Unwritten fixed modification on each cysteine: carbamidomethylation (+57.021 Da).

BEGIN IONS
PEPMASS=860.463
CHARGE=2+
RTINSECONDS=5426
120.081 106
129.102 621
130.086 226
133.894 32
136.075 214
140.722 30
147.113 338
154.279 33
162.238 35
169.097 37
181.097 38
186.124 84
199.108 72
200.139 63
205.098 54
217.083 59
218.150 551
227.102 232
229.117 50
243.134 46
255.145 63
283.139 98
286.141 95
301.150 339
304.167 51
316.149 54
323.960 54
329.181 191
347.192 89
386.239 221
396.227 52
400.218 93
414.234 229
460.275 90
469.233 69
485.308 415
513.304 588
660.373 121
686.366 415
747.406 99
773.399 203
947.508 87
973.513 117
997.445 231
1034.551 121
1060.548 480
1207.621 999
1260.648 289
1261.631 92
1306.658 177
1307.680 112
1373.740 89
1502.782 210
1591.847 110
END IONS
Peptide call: KGDLVFSISSPELEAK
Match confidence: 99%
Elemental formula: C77H126N18O26; Calculated monoisotopic mass: 1718.9091 Da; Share of listed intensity explained: 85%; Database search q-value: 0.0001; Protein's organism: Helicobacter pylori
Ion assignments: 147.113: y1+, 218.150: y2+, 347.192: y3+, 460.275: y4+, 686.366: y6+, 773.399: y7+, 973.513: y9+, 1060.548: y10+, 1207.621: y11+, 1591.847: y15+, 186.124: b2+, 301.150: b3+, 414.234: b4+, 513.304: b5+, 660.373: b6+, 747.406: b7+, 947.508: b9+, 1034.551: b10+, 1260.648: b12+, 1373.740: b13+, 1502.782: b14+, 129.102: y1-H2O+, 130.086: y1-NH3+, 200.139: y2-H2O+, 329.181: y3-H2O+, 169.097: b2-NH3+, 283.139: b3-H2O+, 396.227: b4-H2O+, 386.239: a4+, 485.308: a5+, 199.108: int. PE-CO, 227.102: int. PE, 229.117: int. DL, 243.134: int. EL, 286.141: int. GDL, 469.233: int. PELE, 120.081: imm(F)

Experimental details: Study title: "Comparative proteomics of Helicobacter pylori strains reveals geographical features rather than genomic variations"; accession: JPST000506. Bacterial cell lysates digested with trypsin, with phosphopeptide analysis; LC-MS/MS on Q Exactive and TripleTOF 5600 instruments. The sample: organism: Helicobacter pylori. Peptides were generated by digestion with trypsin.